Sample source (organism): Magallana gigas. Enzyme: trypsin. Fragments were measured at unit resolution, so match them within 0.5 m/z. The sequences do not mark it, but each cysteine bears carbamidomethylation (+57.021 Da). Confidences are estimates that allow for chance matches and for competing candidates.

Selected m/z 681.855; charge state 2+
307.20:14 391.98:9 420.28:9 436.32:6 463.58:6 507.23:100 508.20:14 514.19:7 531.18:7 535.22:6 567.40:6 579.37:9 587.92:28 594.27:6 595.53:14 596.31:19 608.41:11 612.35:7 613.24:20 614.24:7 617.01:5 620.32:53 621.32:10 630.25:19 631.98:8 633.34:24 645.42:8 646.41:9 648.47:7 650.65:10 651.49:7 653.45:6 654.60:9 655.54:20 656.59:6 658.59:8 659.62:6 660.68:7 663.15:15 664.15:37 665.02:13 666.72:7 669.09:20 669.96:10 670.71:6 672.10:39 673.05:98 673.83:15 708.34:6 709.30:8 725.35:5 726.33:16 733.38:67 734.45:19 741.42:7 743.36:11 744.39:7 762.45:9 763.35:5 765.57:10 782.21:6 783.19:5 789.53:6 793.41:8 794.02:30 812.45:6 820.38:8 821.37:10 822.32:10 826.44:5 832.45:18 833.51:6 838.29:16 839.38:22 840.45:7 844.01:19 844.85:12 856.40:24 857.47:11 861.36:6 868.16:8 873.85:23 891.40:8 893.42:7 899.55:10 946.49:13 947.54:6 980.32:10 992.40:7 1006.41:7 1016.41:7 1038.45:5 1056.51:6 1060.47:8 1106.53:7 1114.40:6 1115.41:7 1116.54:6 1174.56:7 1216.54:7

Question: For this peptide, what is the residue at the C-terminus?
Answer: K = lysine.

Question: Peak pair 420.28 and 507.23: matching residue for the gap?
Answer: A gap of 86.95 fits serine (S), residue mass 87.03.

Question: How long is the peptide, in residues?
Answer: It contains 12 residues.

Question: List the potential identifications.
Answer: STNNNVIISLCK
Estimated confidence: 99%

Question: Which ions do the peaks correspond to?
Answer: 307.20 = y2+ +CK, 420.28 = y3+ +L, 507.23 = y4+ +S, 620.32 = y5+ +I, 733.38 = y6+ +I, 832.45 = y7+ +V, 946.49 = y8+ +N, 1060.47 = y9+ +N, 1174.56 = y10+ +N, 587.92 = y10++, 531.18 = b5+, 630.25 = b6+ +V, 743.36 = b7+ +I, 856.40 = b8+ +I, 1056.51 = b10+ +SL, 1216.54 = b11+ +C, 514.19 = b5-NH3+, 613.24 = b6-NH3+, 725.35 = b7-H2O+, 726.33 = b7-NH3+, 839.38 = b8-NH3+, 1038.45 = b10-H2O+, 673.05 = precursor-H2O++, 508.20 = y4+ isotope, 614.24 = b6-NH3+ isotope, 621.32 = y5+ isotope, 734.45 = y6+ isotope, 833.51 = y7+ isotope, 840.45 = b8-NH3+ isotope, 857.47 = b8+ isotope, 947.54 = y8+ isotope

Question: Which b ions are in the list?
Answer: b5, b6, b7, b8, b10 and b11.

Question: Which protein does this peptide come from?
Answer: 28S ribosomal protein S11, mitochondrial (A0A8W8HLG9), residues 81 to 92; the same sequence is also encoded elsewhere (other genes: 1).

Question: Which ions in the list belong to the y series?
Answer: y2, y3, y4, y5, y6, y7, y8, y9 and y10.

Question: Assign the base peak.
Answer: Ion y4+ is the peak at m/z 507.23: the last 4 residues (SLCK), charge 1+.